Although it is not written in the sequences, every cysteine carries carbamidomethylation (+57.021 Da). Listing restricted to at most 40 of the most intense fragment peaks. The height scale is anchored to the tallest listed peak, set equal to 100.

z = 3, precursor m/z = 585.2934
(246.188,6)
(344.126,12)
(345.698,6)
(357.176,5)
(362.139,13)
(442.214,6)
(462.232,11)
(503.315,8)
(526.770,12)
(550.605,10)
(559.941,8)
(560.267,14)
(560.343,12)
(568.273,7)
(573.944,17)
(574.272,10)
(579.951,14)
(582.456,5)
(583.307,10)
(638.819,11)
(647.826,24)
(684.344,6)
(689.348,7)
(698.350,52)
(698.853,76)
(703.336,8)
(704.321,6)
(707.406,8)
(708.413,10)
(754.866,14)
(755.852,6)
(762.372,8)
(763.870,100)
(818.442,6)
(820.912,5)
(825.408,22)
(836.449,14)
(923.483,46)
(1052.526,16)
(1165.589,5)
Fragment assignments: 503.315: y4, 560.343: y5, 707.406: y6, 836.449: y7, 923.483: y8, 1052.526: y9, 526.770: y9^2, 1165.589: y10, 583.307: y10^2, 647.826: y11^2, 698.350: y12^2, 763.870: y13^2, 345.698: y6-NH3^2, 818.442: y7-H2O, 638.819: y11-H2O^2, 689.348: y12-H2O^2, 754.866: y13-H2O^2, 442.214: b4-H2O, 684.344: b6-H2O, 344.126: MTE-H2O internal, 362.139: MTE internal, 462.232: EFGK internal, 698.853: y12^2+i
Best hit: NIMTELESEFGKEVK 99%
Modifications: none
Formula: C76H124N18O27S
Calculated mass: 1752.8604 Da
Precursor error: -1.2 ppm
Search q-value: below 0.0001
Precursor neutral mass: 1752.858 Da
Residues whose order the peaks leave open: N1-I2, K12-K15

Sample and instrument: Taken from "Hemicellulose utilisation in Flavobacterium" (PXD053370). This one is from Flavobacterium sp. F52. Digestion enzyme: trypsin. Source instrument: Orbitrap Fusion.